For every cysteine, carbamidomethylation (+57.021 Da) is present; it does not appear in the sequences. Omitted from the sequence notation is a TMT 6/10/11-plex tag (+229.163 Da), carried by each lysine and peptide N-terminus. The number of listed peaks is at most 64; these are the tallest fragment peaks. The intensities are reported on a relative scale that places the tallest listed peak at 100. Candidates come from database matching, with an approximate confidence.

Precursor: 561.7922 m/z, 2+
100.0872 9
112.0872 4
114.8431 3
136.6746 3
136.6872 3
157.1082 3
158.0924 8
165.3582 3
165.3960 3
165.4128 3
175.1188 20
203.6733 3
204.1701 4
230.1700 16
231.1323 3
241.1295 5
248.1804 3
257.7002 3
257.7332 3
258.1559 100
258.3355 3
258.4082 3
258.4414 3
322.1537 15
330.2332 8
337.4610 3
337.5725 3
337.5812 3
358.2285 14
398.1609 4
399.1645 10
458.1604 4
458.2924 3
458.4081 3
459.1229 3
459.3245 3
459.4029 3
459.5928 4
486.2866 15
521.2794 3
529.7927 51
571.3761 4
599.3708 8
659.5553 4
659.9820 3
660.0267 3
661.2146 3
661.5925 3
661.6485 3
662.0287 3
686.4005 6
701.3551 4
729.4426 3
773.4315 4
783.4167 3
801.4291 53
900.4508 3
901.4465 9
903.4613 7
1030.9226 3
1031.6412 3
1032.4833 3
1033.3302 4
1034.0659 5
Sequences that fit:
- QQLSDM(+15.99)R, probability 0.99
Elemental formula: C42[13C]4H80N13[15N]O16S; Error: -0.3 ppm; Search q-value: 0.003; Precursor neutral mass: 1121.570 Da; Order not fixed by the main ion series: none
Ions assigned:
112.0872	imm(R-NH3)
157.1082	y1-H2O
158.0924	y1-NH3
175.1188	y1
230.1700	cleaved tag
258.1559	y2-CH4SO
322.1537	y2
330.2332	a1
358.2285	b1
458.2924	a2
486.2866	b2
529.7927	precursor-CH4SO²⁺
571.3761	a3
599.3708	b3
686.4005	b4
701.3551	y6-CH4SO
773.4315	a5
783.4167	b5-H2O
801.4291	b5

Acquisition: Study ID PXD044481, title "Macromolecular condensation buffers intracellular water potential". Sample source (organism): Mus musculus. Experimental condition: material: primary lung fibroblasts; tmt channels: control, hypoosmotic, hyperosmotic, low temperature, high temperature (duplicates) mixed in one run. Digestion protease: trypsin. Fragmentation by HCD; spectra measured on Q Exactive.